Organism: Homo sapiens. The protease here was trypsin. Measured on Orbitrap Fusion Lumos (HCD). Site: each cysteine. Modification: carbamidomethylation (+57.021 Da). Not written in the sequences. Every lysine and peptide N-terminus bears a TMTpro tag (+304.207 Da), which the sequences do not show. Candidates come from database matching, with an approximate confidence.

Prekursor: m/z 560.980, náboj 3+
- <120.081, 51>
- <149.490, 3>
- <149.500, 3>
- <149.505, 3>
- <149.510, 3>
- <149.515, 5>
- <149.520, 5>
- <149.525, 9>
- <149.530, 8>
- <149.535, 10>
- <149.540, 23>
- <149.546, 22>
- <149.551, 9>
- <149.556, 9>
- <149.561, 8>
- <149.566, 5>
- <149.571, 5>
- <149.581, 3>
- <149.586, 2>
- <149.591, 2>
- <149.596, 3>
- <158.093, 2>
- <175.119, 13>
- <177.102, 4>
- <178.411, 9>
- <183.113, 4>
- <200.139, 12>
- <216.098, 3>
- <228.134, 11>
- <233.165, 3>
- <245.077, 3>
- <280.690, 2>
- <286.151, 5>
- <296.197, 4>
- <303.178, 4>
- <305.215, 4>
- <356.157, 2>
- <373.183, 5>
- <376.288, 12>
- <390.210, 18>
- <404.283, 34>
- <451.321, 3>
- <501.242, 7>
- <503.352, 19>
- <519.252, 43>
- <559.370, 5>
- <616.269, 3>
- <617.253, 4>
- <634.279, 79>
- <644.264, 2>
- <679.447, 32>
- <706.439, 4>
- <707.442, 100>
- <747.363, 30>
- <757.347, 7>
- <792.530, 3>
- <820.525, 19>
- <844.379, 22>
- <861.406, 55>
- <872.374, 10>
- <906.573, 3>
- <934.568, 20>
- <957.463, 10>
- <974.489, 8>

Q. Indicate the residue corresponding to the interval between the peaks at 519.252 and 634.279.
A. Gap: 115.027 | Match: aspartate (D) | Residue mass: 115.027

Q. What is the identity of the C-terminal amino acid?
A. Arginine [R].

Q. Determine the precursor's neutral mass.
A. 1679.918 Da, where the mass equals 3 times (m/z − 1.00728).

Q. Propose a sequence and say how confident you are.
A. {"VVGFLNIDESQR": "high, 99%"}

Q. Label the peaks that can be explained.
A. 175.119 (y(1)) | 303.178 (y(2)) | 390.210 (y(3)) | 519.252 (y(4)) | 634.279 (y(5)) | 747.363 (y(6)) | 861.406 (y(7)) | 974.489 (y(8)) | 404.283 (b(1)) | 503.352 (b(2)) | 707.442 (b(4)) | 820.525 (b(5)) | 934.568 (b(6)) | 158.093 (y(1)-NH3) | 286.151 (y(2)-NH3) | 373.183 (y(3)-NH3) | 501.242 (y(4)-H2O) | 616.269 (y(5)-H2O) | 617.253 (y(5)-NH3) | 844.379 (y(7)-NH3) | 957.463 (y(8)-NH3) | 376.288 (a(1)) | 679.447 (a(4)) | 792.530 (a(5)) | 906.573 (a(6)) | 200.139 (internal LN-CO) | 216.098 (internal SQ) | 228.134 (internal LN) | 245.077 (internal DE) | 120.081 (imm F) | 305.215 (tag ion)

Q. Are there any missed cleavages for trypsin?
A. Zero missed sites.

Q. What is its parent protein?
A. Rho GTPase-activating protein 1 (ARHGAP1, Q07960), residues 338 to 349.

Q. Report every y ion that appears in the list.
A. y1, y2, y3, y4, y5, y6, y7 and y8.